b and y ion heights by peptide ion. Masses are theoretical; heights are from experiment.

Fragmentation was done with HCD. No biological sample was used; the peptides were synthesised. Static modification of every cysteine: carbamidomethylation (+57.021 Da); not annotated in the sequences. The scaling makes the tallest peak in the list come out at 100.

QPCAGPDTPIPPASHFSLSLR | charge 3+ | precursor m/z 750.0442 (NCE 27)
(175.119 1) y1
(430.243 1) y7++
(557.804 4) y10++
(575.351 2) y5
(606.330 100) y11++
(711.399 6) y13++
(722.420 3) y6
(761.922 5) y14++
(819.436 1) y15++
(827.335 5) b8
(859.478 3) y7
(867.962 7) y16++
(896.473 9) y17++
(931.992 2) y18++
(946.510 2) y8
(1012.007 2) y19++
(1017.548 1) y9
(1037.472 5) b10
(1114.600 7) y10
(1211.653 19) y11

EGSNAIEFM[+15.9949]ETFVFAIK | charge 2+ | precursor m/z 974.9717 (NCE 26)
(147.113 11) y1
(260.197 11) y2
(331.234 29) y3
(388.146 6) b4
(459.183 72) b5
(478.302 65) y4
(572.267 36) b6
(577.371 10) y5
(701.310 11) b7
(724.439 19) y6
(745.884 11) y12++
(825.487 8) y7
(954.529 33) y8
(1101.565 33) y9
(1248.633 63) y10
(1377.676 100) y11
(1490.760 28) y12

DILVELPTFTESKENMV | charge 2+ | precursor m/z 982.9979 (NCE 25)
(229.118 23) b2
(249.127 8) y2
(342.202 73) b3
(363.170 3) y3
(441.271 37) b4
(570.313 79) b5
(620.307 5) y5
(641.803 7) y11++
(683.397 58) b6
(698.345 9) y12++
(707.339 7) y6
(762.866 2) y13++
(780.450 2) b7
(801.917 2) b14++
(812.400 8) y14++
(836.382 6) y7
(858.938 10) b15++
(868.942 8) y15++
(924.458 19) b16++
(937.430 13) y8
(1028.566 2) b9
(1084.498 5) y9
(1129.614 2) b10
(1185.546 3) y10
(1282.598 100) y11
(1395.682 13) y12
(1524.725 8) y13

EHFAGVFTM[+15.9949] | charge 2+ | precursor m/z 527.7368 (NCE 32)
(166.053 100) y1
(267.101 86) y2
(321.156 2) b6++
(414.169 34) y3
(485.214 8) b4
(542.236 22) b5
(570.259 1) y5
(641.296 50) y6
(788.365 22) y7
(889.420 8) b8

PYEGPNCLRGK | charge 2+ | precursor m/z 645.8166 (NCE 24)
(261.123 50) b2
(390.166 50) b3
(447.187 17) b4
(515.759 50) y9++
(597.290 33) y10++
(844.446 33) y7
(901.467 100) y8
(1030.510 67) y9

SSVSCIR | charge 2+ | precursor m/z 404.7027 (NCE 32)
(175.071 16) b2
(175.119 19) y1
(288.203 6) y2
(448.234 15) y3
(535.266 100) y4
(634.334 51) y5
(721.366 9) y6

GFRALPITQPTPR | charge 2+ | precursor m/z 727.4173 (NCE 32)
(361.198 20) b3
(909.515 100) y8
(984.562 40) b9
(1093.636 40) y10

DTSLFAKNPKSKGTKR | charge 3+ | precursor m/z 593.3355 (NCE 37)
(175.119 45) y1
(217.082 23) b2
(295.193 2) y5++
(304.114 15) b3
(338.709 6) y6++
(402.756 6) y7++
(404.262 3) y3
(417.198 5) b4
(451.283 25) y8++
(461.283 23) y4
(508.304 29) y9++
(564.266 3) b5
(572.352 26) y10++
(589.378 18) y5
(607.870 58) y11++
(676.410 62) y6
(681.404 100) y12++
(737.946 24) y13++
(781.462 43) y14++
(804.505 9) y7
(877.441 3) b8
(901.558 95) y8
(1015.601 34) y9
(1143.696 7) y10
(1214.733 4) y11

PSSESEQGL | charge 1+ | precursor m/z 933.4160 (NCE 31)
(185.092 29) b2
(272.124 34) b3
(317.182 26) y3
(401.167 100) b4
(488.199 44) b5
(617.241 54) b6
(745.300 46) b7

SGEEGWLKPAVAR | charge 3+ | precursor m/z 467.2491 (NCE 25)
(145.061 33) b2
(175.119 2) y1
(246.156 2) y2
(257.161 31) y5++
(274.103 16) b3
(321.208 10) y6++
(345.224 4) y3
(377.750 6) y7++
(403.146 5) b4
(416.262 6) y4
(444.217 2) b8++
(460.167 2) b5
(470.790 10) y8++
(499.301 59) y9++
(513.314 99) y5
(563.822 83) y10++
(628.343 93) y11++
(641.409 12) y6
(646.247 8) b6
(656.854 100) y12++
(754.493 8) y7
(759.331 10) b7